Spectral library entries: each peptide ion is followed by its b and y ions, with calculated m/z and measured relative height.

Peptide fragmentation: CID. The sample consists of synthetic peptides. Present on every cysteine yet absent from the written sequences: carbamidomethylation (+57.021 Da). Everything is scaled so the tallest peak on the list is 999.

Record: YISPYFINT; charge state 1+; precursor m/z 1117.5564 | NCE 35
m/z = 461.24, h = 10, label = b4
m/z = 494.26, h = 30, label = y4
m/z = 624.30, h = 90, label = b5
m/z = 754.38, h = 959, label = y6
m/z = 771.37, h = 599, label = b6
m/z = 841.41, h = 589, label = y7
m/z = 884.46, h = 999, label = b7
m/z = 998.50, h = 320, label = b8

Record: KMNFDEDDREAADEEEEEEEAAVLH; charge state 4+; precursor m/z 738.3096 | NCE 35
m/z = 269.16, h = 110, label = y2
m/z = 320.18, h = 20, label = y6^2+
m/z = 368.23, h = 390, label = y3
m/z = 374.19, h = 20, label = b3
m/z = 383.17, h = 30, label = b6^2+
m/z = 384.70, h = 20, label = y7^2+
m/z = 427.51, h = 20, label = b10^3+
m/z = 439.27, h = 370, label = y4
m/z = 440.68, h = 150, label = b7^2+
m/z = 449.22, h = 30, label = y8^2+
m/z = 474.87, h = 20, label = b12^3+
m/z = 498.19, h = 20, label = b8^2+
m/z = 510.30, h = 360, label = y5
m/z = 513.74, h = 40, label = y9^2+
m/z = 521.25, h = 20, label = b4
m/z = 556.23, h = 40, label = b14^3+
m/z = 576.24, h = 30, label = b9^2+
m/z = 578.26, h = 20, label = y10^2+
m/z = 599.24, h = 30, label = b15^3+
m/z = 636.28, h = 50, label = b5
m/z = 639.35, h = 350, label = y6
m/z = 640.76, h = 180, label = b10^2+
m/z = 642.78, h = 100, label = y11^2+
m/z = 652.62, h = 50, label = y17^3+
m/z = 676.28, h = 80, label = b11^2+
m/z = 685.27, h = 140, label = b17^3+
m/z = 690.96, h = 50, label = y18^3+
m/z = 707.30, h = 120, label = y12^2+
m/z = 711.80, h = 200, label = b12^2+
m/z = 728.28, h = 220, label = b18^3+
m/z = 729.30, h = 320, label = y19^3+
m/z = 765.32, h = 80, label = b6
m/z = 768.39, h = 240, label = y7
m/z = 769.31, h = 180, label = b13^2+
m/z = 771.30, h = 320, label = b19^3+
m/z = 772.32, h = 150, label = y20^3+
m/z = 800.34, h = 20, label = y14^2+
m/z = 810.66, h = 30, label = y21^3+
m/z = 814.31, h = 999, label = b20^3+
m/z = 833.84, h = 240, label = b14^2+
m/z = 835.86, h = 60, label = y15^2+
m/z = 837.99, h = 749, label = b21^3+
m/z = 859.68, h = 20, label = y22^3+
m/z = 861.67, h = 959, label = b22^3+
m/z = 880.35, h = 90, label = b7
m/z = 894.69, h = 310, label = b23^3+
m/z = 897.43, h = 150, label = y8
m/z = 898.36, h = 500, label = b15^2+
m/z = 900.38, h = 50, label = y16^2+
m/z = 932.39, h = 350, label = b24^3+
m/z = 941.38, h = 90, label = y24^3+
m/z = 962.88, h = 500, label = b16^2+
m/z = 978.43, h = 80, label = y17^2+
m/z = 995.38, h = 20, label = b8
m/z = 1026.47, h = 60, label = y9
m/z = 1027.40, h = 500, label = b17^2+
m/z = 1035.94, h = 20, label = y18^2+
m/z = 1091.92, h = 340, label = b18^2+
m/z = 1093.45, h = 140, label = y19^2+
m/z = 1155.52, h = 20, label = y10
m/z = 1156.44, h = 150, label = b19^2+
m/z = 1157.98, h = 70, label = y20^2+
m/z = 1220.96, h = 110, label = b20^2+
m/z = 1256.48, h = 40, label = b21^2+
m/z = 1284.56, h = 20, label = y11
m/z = 1292.00, h = 60, label = b22^2+
m/z = 1341.54, h = 20, label = b23^2+

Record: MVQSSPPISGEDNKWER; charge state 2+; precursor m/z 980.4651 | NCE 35
m/z = 304.16, h = 20, label = y2
m/z = 359.17, h = 50, label = b3
m/z = 446.21, h = 20, label = b4
m/z = 490.24, h = 90, label = y3
m/z = 517.24, h = 10, label = y8^2+
m/z = 533.24, h = 20, label = b5
m/z = 560.75, h = 30, label = y9^2+
m/z = 617.30, h = 20, label = y10^2+
m/z = 618.34, h = 50, label = y4
m/z = 630.29, h = 10, label = b6
m/z = 665.82, h = 90, label = y11^2+
m/z = 714.35, h = 999, label = y12^2+
m/z = 727.34, h = 20, label = b7
m/z = 732.38, h = 300, label = y5
m/z = 757.87, h = 60, label = y13^2+
m/z = 801.38, h = 120, label = y14^2+
m/z = 840.43, h = 30, label = b8
m/z = 847.41, h = 140, label = y6
m/z = 865.41, h = 150, label = y15^2+
m/z = 893.41, h = 10, label = b16^2+
m/z = 914.94, h = 20, label = y16^2+
m/z = 927.46, h = 80, label = b9
m/z = 1033.47, h = 170, label = y8
m/z = 1113.52, h = 20, label = b11
m/z = 1120.50, h = 240, label = y9
m/z = 1228.55, h = 60, label = b12
m/z = 1233.59, h = 30, label = y10
m/z = 1330.64, h = 140, label = y11
m/z = 1427.69, h = 979, label = y12
m/z = 1470.69, h = 20, label = b14
m/z = 1514.72, h = 80, label = y13
m/z = 1601.76, h = 60, label = y14
m/z = 1785.81, h = 30, label = b16

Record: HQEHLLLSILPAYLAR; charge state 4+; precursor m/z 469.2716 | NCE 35
m/z = 246.16, h = 60, label = y2
m/z = 261.66, h = 50, label = y4^2+
m/z = 323.16, h = 10, label = b5^2+
m/z = 345.70, h = 999, label = y6^2+
m/z = 359.24, h = 90, label = y3
m/z = 395.56, h = 230, label = b10^3+
m/z = 402.24, h = 50, label = y7^2+
m/z = 427.92, h = 250, label = b11^3+
m/z = 436.24, h = 40, label = b7^2+
m/z = 451.59, h = 310, label = b12^3+
m/z = 479.76, h = 40, label = b8^2+
m/z = 505.95, h = 140, label = b13^3+
m/z = 522.30, h = 230, label = y4
m/z = 536.30, h = 320, label = b9^2+
m/z = 536.99, h = 280, label = y14^3+
m/z = 543.64, h = 100, label = b14^3+
m/z = 558.84, h = 20, label = y10^2+
m/z = 567.32, h = 10, label = b15^3+
m/z = 593.34, h = 879, label = y5
m/z = 676.89, h = 200, label = b12^2+
m/z = 690.39, h = 380, label = y6
m/z = 758.39, h = 60, label = b6

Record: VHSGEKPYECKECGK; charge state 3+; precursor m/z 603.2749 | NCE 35
m/z = 237.13, h = 230, label = b2
m/z = 324.17, h = 20, label = b3
m/z = 364.16, h = 40, label = y3
m/z = 391.17, h = 40, label = y6^2+
m/z = 493.21, h = 40, label = y4
m/z = 510.23, h = 10, label = b5
m/z = 585.75, h = 220, label = y9^2+
m/z = 594.26, h = 90, label = b10^2+
m/z = 638.33, h = 20, label = b6
m/z = 649.80, h = 50, label = y10^2+
m/z = 658.31, h = 10, label = b11^2+
m/z = 714.32, h = 30, label = y11^2+
m/z = 722.83, h = 30, label = b12^2+
m/z = 742.83, h = 210, label = y12^2+
m/z = 781.33, h = 50, label = y6
m/z = 786.35, h = 999, label = y13^2+
m/z = 831.36, h = 40, label = b14^2+
m/z = 854.87, h = 20, label = y14^2+
m/z = 1027.48, h = 20, label = b9
m/z = 1170.49, h = 30, label = y9

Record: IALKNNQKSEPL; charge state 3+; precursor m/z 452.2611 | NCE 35
m/z = 185.13, h = 160, label = b2
m/z = 229.15, h = 160, label = y2
m/z = 391.73, h = 30, label = b7^2+
m/z = 445.23, h = 10, label = y4
m/z = 499.29, h = 20, label = b9^2+
m/z = 529.29, h = 60, label = y9^2+
m/z = 563.81, h = 579, label = b10^2+
m/z = 573.32, h = 40, label = y5
m/z = 585.83, h = 999, label = y10^2+
m/z = 612.34, h = 490, label = b11^2+
m/z = 621.35, h = 440, label = y11^2+